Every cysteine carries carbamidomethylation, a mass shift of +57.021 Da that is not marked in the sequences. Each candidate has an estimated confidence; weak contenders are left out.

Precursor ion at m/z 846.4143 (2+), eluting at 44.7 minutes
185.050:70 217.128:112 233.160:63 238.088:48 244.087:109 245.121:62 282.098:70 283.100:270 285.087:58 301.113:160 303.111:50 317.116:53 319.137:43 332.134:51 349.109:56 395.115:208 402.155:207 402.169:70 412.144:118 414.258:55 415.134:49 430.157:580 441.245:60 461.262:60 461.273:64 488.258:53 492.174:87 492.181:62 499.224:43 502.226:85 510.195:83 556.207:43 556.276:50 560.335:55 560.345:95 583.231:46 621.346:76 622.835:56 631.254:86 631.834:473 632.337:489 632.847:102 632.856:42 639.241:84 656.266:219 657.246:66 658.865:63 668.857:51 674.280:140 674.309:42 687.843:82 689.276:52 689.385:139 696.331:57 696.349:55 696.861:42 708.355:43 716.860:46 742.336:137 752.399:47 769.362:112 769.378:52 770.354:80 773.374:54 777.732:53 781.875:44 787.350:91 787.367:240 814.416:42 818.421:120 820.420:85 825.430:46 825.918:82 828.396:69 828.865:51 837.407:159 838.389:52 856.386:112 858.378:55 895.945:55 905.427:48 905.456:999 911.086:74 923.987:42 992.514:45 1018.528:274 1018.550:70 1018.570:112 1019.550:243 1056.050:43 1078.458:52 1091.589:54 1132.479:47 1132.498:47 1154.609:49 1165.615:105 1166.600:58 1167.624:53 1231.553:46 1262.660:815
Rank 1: EGNEPFLSEEVSNIK
Confidence: 0.99
Modifications: none; Bonds covered: 10 of 14; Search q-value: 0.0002; Protein: VWA domain-containing protein (NEF87_000413, A0ABY6HKT9); Protein positions: 52-66; Neutral mass: 1690.814 Da
Marked peaks: 905.456 y8, 1262.660 y11, 430.157 b4, 632.337 y11 2+ iso1, 631.834 y11 2+, 283.100 b3-H2O, 787.367 b7, 656.266 b6-H2O, 301.113 b3, 837.407 p-H2O 2+, 674.280 b6, 689.385 y6, 818.421 y7, 412.144 b4-H2O, 769.362 b7-H2O, 856.386 b8-H2O, 1165.615 y10, 560.345 y5, 687.843 y12-NH3 2+, 1018.550 y9, 657.246 b6-NH3, 461.273 y4, 622.835 y11-H2O 2+, 696.349 y12 2+, 773.374 y14-NH3 2+, 1132.479 b10, 1231.553 b11, 781.875 y14 2+

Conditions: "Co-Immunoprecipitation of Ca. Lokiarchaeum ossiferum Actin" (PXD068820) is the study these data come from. The sample is from Candidatus Lokiarchaeum ossiferum. Experimental condition: material: formaldehyde-crosslinked cell lysate; treatment: anti-Lokiactin antibody pull-down; extract: immunoprecipitation, on-bead digest. Digest: trypsin. For these measurements the instrument was timsTOF HT.